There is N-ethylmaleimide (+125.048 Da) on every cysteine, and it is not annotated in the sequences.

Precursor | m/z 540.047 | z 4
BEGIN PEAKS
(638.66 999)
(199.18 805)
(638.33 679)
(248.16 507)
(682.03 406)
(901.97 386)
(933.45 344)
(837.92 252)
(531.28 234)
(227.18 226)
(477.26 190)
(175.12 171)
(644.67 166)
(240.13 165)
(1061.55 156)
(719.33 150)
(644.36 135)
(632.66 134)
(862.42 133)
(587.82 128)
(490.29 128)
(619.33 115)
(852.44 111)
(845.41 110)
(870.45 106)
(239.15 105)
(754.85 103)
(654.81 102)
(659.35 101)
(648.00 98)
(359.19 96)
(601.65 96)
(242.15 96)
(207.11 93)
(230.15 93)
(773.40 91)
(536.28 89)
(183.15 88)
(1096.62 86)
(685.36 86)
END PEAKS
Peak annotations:
199.18  a2
227.18  b2
230.15  y2-H2O
242.15  internal LQ
248.16  y2
359.19  y3-H2O
490.29  y4
531.28  y9++
587.82  y10++
601.65  y15+++
619.33  y5
644.36  y11++
682.03  y17+++
773.40  y13++
837.92  y14++
852.44  b7-H2O
862.42  y7
870.45  b7
901.97  y15++
933.45  y8
1061.55  y9
1096.62  b9
Proposed sequence: LLQKEEELLKANEELETK - confident
Monoisotopic mass: 2156.1576 Da
Cleavages seen: 13 of 17
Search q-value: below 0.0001
Source protein: Nucleoprotein TPR (Mgtor, A1Z8P9)
Residues: 1442-1459
Observed mass: 2156.159 Da

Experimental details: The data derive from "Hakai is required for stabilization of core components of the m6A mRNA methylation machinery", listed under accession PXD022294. Material from Drosophila melanogaster was analysed. Conditions of this sample: strain: S2R+; material: cells; genotype: control knockdown (lacZ dsRNA). For digestion, trypsin was used. Acquired on Q Exactive Plus with HCD.